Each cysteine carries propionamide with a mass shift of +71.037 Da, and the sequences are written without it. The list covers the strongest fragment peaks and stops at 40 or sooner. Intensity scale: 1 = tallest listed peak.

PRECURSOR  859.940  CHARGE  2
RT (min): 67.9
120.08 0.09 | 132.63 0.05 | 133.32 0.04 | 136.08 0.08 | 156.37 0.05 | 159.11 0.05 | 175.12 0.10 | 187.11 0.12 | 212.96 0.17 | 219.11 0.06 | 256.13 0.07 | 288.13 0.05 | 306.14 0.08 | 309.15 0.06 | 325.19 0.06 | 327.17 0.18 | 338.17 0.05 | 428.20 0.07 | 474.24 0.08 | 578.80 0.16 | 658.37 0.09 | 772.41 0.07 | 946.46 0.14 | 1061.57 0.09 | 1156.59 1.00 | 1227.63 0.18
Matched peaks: 120.08: immonium F; 159.11: a2; 175.12: y1; 187.11: b2; 219.11: internal-AF; 256.13: b3-H2O; 288.13: internal-SAF-H2O; 306.14: internal-SAF; 327.17: b4-H2O; 474.24: b5-H2O; 578.80: y9++; 658.37: y5; 772.41: y6; 946.46: y7; 1156.59: y9; 1227.63: y10
Top hit: SVSAFAPLCNPVLCR
Match confidence: near certain
Could also be: none found
Modified residues: only the fixed ones; Formula: C75H123N21O21S2; Matched intensity: 78%; Bonds covered: 7 of 14; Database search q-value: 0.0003; Organism: Bos taurus; Measured neutral mass: 1717.865 Da

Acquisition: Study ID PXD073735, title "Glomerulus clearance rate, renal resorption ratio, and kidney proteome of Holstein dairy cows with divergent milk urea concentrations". Sampled organism(s): Bos taurus. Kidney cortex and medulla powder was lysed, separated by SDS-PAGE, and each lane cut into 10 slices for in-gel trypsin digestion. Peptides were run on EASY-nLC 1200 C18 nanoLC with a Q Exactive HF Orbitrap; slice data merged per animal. Recorded for this sample: strain: German Holstein; material: kidney cortex and medulla; medium: total mixed ration, 15% crude protein. For digestion, trypsin was used. Spectrometer: Q Exactive HF.